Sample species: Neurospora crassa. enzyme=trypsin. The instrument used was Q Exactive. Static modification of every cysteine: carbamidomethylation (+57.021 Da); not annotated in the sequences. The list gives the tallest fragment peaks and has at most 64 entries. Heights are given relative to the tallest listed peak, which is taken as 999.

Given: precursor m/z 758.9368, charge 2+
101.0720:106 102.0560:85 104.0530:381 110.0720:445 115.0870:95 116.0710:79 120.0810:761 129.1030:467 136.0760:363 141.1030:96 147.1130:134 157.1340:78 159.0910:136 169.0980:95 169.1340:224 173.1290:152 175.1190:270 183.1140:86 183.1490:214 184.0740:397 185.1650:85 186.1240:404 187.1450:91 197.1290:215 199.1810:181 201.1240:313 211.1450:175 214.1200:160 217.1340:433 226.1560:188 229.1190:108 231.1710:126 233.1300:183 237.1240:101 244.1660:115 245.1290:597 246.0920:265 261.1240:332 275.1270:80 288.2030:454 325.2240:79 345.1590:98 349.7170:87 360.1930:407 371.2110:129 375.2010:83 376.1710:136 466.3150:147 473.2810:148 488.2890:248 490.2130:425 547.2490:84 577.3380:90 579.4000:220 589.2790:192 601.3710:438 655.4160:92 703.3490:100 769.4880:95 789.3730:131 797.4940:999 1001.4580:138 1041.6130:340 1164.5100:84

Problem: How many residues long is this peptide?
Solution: 13 amino acid residues.

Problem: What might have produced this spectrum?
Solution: KPYVLPVPFMNVL [0.99]

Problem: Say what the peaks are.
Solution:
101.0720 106 ?
102.0560 85 ?
104.0530 381 immonium M
110.0720 445 ?
115.0870 95 ?
116.0710 79 ?
120.0810 761 immonium F
129.1030 467 ?
136.0760 363 immonium Y
141.1030 96 ?
147.1130 134 ?
157.1340 78 ?
159.0910 136 ?
169.0980 95 ?
169.1340 224 ?
173.1290 152 ?
175.1190 270 ?
183.1140 86 ?
183.1490 214 ?
184.0740 397 ?
185.1650 85 ?
186.1240 404 ?
187.1450 91 ?
197.1290 215 ?
199.1810 181 ?
201.1240 313 ?
211.1450 175 ?
214.1200 160 ?
217.1340 433 ?
226.1560 188 b2
229.1190 108 ?
231.1710 126 y2
233.1300 183 ?
237.1240 101 ?
244.1660 115 ?
245.1290 597 ?
246.0920 265 ?
261.1240 332 ?
275.1270 80 ?
288.2030 454 ?
325.2240 79 ?
345.1590 98 int(MNV)
349.7170 87 b6 2+
360.1930 407 int(PYV)
371.2110 129 b3-H2O
375.2010 83 ?
376.1710 136 int(PFM)
466.3150 147 ?
473.2810 148 int(PYVL)
488.2890 248 b4
490.2130 425 int(PFMN)
547.2490 84 ?
577.3380 90 ?
579.4000 220 ?
589.2790 192 int(PFMNV)
601.3710 438 b5
655.4160 92 ?
703.3490 100 y6-NH3
769.4880 95 ?
789.3730 131 ?
797.4940 999 b7
1001.4580 138 ?
1041.6130 340 b9
1164.5100 84 ?

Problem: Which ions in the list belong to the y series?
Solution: y2.

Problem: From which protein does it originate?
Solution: Enolase (emp-7, Q7RV85), residues 142 to 154.

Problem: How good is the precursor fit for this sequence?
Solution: Expected m/z 758.9334; deviation +4.4 ppm.

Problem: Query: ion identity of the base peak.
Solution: The ion b7 gives the peak at m/z 797.4940; it corresponds to the first 7 residues (KPYVLPV), charge 1+.